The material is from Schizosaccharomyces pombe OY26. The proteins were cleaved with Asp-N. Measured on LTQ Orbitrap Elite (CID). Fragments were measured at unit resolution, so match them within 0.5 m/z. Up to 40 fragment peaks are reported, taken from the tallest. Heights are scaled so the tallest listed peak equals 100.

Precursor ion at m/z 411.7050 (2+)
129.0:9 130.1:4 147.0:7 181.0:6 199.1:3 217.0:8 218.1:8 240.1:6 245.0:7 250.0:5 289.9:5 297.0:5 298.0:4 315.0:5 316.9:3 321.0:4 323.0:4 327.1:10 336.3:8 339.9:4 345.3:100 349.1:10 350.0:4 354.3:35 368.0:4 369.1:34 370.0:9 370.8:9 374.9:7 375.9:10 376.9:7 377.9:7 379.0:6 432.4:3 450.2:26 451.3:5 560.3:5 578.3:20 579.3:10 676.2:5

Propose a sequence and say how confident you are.
DEKTMAK (prob. 99%)

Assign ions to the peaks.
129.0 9 y1-H2O
130.1 4 none
147.0 7 y1
181.0 6 none
199.1 3 none
217.0 8 a2
218.1 8 y2
240.1 6 none
245.0 7 b2
250.0 5 none
289.9 5 none
297.0 5 none
298.0 4 none
315.0 5 none
316.9 3 none
321.0 4 none
323.0 4 none
327.1 10 none
336.3 8 none
339.9 4 none
345.3 100 a3 or y6-H2O²⁺
349.1 10 y3
350.0 4 none
354.3 35 y6²⁺
368.0 4 none
369.1 34 none
370.0 9 none
370.8 9 none
374.9 7 none
375.9 10 none
376.9 7 none
377.9 7 none
379.0 6 none
432.4 3 none
450.2 26 y4
451.3 5 y4 isotope
560.3 5 y5-H2O
578.3 20 y5
579.3 10 y5 isotope
676.2 5 b6